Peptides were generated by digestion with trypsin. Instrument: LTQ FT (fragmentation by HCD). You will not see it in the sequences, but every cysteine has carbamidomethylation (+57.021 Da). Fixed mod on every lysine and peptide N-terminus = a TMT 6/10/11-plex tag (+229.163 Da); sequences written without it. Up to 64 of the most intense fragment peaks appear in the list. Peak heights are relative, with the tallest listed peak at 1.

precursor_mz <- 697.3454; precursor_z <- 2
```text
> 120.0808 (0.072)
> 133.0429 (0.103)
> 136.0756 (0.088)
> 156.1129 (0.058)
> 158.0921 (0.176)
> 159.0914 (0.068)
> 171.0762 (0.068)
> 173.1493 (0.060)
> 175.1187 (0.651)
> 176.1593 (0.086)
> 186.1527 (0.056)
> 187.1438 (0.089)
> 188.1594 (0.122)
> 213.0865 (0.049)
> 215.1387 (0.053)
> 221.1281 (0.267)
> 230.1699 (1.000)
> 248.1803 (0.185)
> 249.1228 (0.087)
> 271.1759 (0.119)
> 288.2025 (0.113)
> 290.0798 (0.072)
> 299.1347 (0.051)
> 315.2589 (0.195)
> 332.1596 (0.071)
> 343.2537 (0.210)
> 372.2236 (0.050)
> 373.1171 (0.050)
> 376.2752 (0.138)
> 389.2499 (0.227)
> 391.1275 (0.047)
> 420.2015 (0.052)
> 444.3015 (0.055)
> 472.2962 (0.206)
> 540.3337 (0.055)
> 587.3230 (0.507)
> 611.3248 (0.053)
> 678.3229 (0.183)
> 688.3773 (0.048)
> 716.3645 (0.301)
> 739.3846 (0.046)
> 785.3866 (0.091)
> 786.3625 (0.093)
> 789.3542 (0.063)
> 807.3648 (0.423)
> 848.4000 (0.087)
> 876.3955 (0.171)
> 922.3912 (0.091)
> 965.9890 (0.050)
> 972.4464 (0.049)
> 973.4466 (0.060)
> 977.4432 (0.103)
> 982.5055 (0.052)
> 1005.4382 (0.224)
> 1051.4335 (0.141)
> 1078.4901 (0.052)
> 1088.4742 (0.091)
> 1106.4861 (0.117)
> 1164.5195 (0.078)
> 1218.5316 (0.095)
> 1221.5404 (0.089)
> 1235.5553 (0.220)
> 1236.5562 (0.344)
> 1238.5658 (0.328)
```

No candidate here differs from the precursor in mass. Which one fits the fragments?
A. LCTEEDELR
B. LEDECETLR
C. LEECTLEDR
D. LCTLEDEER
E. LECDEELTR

B (LEDECETLR). The b and y ion matches total 6 for A, 14 for B, 5 for C, 3 for D and 8 for E.

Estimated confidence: 0.99
Peaks accounted for: 133.0429 = imm(C(cam)), 158.0921 = y(1)-NH3, 175.1187 = y(1), 187.1438 = internal TL-CO, 215.1387 = internal TL, 230.1699 = cleaved tag, 271.1759 = y(2)-NH3, 288.2025 = y(2), 290.0798 = internal EC, 315.2589 = a(1), 343.2537 = b(1), 372.2236 = y(3)-NH3, 373.1171 = internal CET-H2O, 389.2499 = y(3), 391.1275 = internal CET, 444.3015 = a(2), 472.2962 = b(2), 587.3230 = b(3), 678.3229 = y(5), 716.3645 = b(4), 789.3542 = y(6)-H2O, 807.3648 = y(6), 848.4000 = a(5), 876.3955 = b(5), 922.3912 = y(7), 977.4432 = a(6), 1005.4382 = b(6), 1051.4335 = y(8), 1078.4901 = a(7), 1088.4742 = b(7)-H2O, 1106.4861 = b(7)